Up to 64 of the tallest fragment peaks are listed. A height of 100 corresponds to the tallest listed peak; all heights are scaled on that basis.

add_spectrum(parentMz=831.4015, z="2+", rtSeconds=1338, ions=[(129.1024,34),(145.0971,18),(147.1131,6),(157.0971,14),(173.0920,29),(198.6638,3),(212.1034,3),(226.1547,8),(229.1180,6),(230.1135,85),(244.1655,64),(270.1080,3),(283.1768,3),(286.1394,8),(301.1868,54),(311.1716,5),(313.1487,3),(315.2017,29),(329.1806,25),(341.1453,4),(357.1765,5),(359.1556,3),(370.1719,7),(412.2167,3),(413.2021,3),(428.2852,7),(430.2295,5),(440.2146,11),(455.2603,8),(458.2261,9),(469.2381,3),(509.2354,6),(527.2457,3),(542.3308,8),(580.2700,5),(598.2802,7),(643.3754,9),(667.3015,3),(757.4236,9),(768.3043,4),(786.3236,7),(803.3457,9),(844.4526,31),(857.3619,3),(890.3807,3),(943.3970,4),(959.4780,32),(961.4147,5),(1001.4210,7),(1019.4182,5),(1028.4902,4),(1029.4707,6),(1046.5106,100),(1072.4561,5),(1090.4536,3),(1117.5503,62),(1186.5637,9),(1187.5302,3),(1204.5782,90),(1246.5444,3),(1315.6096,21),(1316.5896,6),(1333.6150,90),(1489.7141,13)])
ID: TAGVESASDSNTNLAPK (prob. 99%)
Monoisotopic mass: 1660.7904 Da; Precursor mass error: -1.2 ppm; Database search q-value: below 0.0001; Protein match: Beige protein homolog 1 (SMACR_01350, A0A8S8ZYA7); Measured neutral mass: 1660.788 Da
Fragment annotation: 129.1024 y1-H2O, 145.0971 a2, 147.1131 y1, 157.0971 int(GV), 173.0920 b2, 212.1034 b3-H2O, 226.1547 y2-H2O, 229.1180 int(VE), 230.1135 b3, 244.1655 y2, 286.1394 int(GVE), 301.1868 a4, 311.1716 b4-H2O, 315.2017 y3, 329.1806 b4, 357.1765 int(AGVE), 428.2852 y4, 430.2295 a5, 440.2146 b5-H2O, 458.2261 b5, 527.2457 b6-H2O, 542.3308 y5, 598.2802 b7-H2O, 643.3754 y6, 757.4236 y7, 844.4526 y8, 959.4780 y9, 1001.4210 b11-H2O, 1019.4182 b11, 1028.4902 y10-H2O, 1029.4707 y10-NH3, 1046.5106 y10, 1117.5503 y11, 1186.5637 y12-H2O, 1204.5782 y12, 1315.6096 y13-H2O, 1316.5896 y13-NH3, 1333.6150 y13, 1489.7141 y15

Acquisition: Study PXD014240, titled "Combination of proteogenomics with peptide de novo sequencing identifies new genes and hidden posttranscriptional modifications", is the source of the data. The sample was obtained from Sordaria macrospora. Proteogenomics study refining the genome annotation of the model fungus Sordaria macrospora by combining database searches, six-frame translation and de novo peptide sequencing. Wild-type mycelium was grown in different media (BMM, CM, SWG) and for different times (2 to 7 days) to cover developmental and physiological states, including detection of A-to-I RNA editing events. The sample: strain: R19027 (wild type); genotype: wild type; genome: PRJNA391581; material: mycelium; time: 7 days; medium: BMM liquid medium; method: trypsin digestion, pH 8. The protease here was trypsin.